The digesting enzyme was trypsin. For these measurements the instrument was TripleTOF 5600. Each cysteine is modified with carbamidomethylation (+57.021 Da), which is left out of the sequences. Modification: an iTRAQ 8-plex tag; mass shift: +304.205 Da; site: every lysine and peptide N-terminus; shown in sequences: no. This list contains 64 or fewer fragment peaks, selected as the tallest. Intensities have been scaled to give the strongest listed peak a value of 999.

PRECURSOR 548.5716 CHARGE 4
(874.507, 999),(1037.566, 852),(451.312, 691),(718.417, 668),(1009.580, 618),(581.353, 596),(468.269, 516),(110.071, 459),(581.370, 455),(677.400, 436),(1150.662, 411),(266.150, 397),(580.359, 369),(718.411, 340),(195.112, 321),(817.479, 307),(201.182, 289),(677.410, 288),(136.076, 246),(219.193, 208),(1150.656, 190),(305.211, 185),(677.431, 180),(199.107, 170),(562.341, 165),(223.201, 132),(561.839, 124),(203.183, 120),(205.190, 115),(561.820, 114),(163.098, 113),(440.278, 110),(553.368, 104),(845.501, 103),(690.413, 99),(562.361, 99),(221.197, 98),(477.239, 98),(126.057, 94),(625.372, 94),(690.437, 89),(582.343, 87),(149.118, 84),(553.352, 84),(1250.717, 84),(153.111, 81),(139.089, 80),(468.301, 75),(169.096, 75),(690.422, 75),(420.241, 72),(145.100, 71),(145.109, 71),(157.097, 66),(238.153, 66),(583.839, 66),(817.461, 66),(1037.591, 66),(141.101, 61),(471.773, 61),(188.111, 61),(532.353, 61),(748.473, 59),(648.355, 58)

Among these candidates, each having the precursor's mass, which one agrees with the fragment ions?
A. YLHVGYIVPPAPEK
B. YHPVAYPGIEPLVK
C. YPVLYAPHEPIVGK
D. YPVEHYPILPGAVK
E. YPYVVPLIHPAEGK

A, which is YLHVGYIVPPAPEK. Matched b and y ion counts: 13 for A, 2 for B, 2 for C, 2 for D and 3 for E.

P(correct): 99%
Assigned peaks: [(451.312, "y1"), (580.359, "y2"), (677.410, "y3"), (845.501, "y5"), (471.773, "y6²⁺"), (468.269, "b1"), (581.353, "b2"), (718.417, "b3"), (817.479, "b4"), (874.507, "b5"), (1037.566, "b6"), (1150.656, "b7"), (625.372, "b8²⁺"), (562.341, "y2-H2O"), (440.278, "a1"), (553.368, "a2"), (690.422, "a3"), (141.101, "int(PA-CO)"), (157.097, "int(VG)"), (169.096, "int(PA)"), (195.112, "int(PP)"), (266.150, "int(PPA)"), (110.071, "imm. H"), (136.076, "imm. Y"), (305.211, "cleaved tag")]